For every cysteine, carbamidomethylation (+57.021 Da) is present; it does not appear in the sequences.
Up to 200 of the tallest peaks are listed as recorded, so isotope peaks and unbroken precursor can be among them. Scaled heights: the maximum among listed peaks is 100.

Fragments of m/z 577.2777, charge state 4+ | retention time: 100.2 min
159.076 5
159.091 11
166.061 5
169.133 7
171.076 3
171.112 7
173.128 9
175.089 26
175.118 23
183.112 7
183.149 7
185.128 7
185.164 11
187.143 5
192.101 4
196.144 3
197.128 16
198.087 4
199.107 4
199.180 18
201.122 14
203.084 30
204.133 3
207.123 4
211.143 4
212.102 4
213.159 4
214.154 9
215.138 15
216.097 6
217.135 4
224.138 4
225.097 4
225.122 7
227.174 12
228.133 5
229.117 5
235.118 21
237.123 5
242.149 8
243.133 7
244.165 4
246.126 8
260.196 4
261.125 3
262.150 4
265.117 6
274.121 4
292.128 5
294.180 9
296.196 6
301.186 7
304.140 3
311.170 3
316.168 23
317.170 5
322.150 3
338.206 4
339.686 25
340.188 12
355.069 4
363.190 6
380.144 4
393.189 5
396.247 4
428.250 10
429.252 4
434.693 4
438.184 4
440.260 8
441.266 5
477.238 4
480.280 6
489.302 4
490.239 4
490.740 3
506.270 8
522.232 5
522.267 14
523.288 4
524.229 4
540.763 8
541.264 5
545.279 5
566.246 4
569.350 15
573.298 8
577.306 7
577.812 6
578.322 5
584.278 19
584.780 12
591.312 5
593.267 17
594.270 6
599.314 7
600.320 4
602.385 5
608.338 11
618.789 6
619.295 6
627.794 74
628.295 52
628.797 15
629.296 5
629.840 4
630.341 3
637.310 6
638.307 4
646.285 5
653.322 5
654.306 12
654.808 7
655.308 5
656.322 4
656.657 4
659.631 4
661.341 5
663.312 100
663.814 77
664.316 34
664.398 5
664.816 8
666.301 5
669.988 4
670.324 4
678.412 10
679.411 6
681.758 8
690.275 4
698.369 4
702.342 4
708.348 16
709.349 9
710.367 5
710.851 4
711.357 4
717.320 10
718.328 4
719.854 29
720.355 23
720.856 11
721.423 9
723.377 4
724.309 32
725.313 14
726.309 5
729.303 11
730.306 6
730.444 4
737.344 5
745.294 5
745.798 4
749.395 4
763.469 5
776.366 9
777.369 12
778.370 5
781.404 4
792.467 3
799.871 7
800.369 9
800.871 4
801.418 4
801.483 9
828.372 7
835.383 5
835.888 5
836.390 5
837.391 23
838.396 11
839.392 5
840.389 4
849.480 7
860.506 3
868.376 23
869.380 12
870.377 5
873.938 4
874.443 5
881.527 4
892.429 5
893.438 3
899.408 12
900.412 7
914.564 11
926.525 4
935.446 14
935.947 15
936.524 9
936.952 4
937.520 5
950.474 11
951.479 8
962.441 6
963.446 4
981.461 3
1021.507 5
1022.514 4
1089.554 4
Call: MAPHSLACIASSTWDRPYSR
Confidence: 99%
Also possible: none found
Mods: only the fixed ones | Molecular formula: C99H152N30O30S2 | Theoretical neutral mass: 2305.0732 Da | Explained intensity: 52% | Backbone bonds with an ion: 15 of 19 | Source protein: Glycine cleavage system P protein (GLDC, A0A671UIU6) | Protein positions: 960-979 | Taxon: Sparus aurata | Measured neutral mass: 2305.082 Da
Matched peaks:
663.312  y11(2+)
663.814  y11(2+) isotope
627.794  y10(2+)
628.295  y10(2+) isotope
664.316  y11(2+) 2nd isotope
203.084  b2
719.854  y12(2+)
175.089  a2
339.686  y5(2+)
868.376  b8
720.355  y12(2+) isotope
175.118  y1
235.118  int PH
584.278  y9(2+)
708.348  b7
935.947  y16(2+) isotope
628.797  y10(2+) 2nd isotope
201.122  int SL
522.267  y4
935.446  y16(2+)
869.380  b8 isotope
340.188  y5(2+) isotope
584.780  y9(2+) isotope
654.306  y11-H2O(2+)
159.091  imm(W)
720.856  y12(2+) 2nd isotope
776.366  y6-NH3
709.349  b7 isotope
800.369  y13(2+) isotope
173.128  int SL-CO
506.270  int PHSLA
664.816  y11(2+) 3rd isotope
540.763  y8(2+)
246.126  int CI-CO
183.112  int SL-H2O
654.808  y11-H2O(2+) isotope
185.128  int LA
799.871  y13(2+)
619.295  b6-H2O
637.310  b6
962.441  y7-NH3
618.789  y10-H2O(2+)
655.308  y11-H2O(2+) 2nd isotope
835.383  y14(2+)
666.301  int PHSLAC
661.341  y5-NH3
541.264  y8(2+) isotope
159.076  int AS
629.296  y10(2+) 3rd isotope
836.390  y14(2+) 2nd isotope
835.888  y14(2+) isotope
393.189  int APHS
870.377  b8 2nd isotope
434.693  b8(2+)
262.150  y2
490.239  y7(2+)
524.229  b5
207.123  int PH-CO
710.851  y12-H2O(2+)
711.357  y12-H2O(2+) isotope
800.871  y13(2+) 2nd isotope
225.097  int HS
274.121  int CI
963.446  y7-NH3 isotope
304.140  int PHS-H2O
981.461  b9
322.150  int PHS
490.740  y7(2+) isotope

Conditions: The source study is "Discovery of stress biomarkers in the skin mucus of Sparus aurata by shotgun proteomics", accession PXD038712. Organism: Sparus aurata. Recorded for this sample: material: skin mucus; treatment: hypoxia. Enzyme: trypsin. MS used: Q Exactive.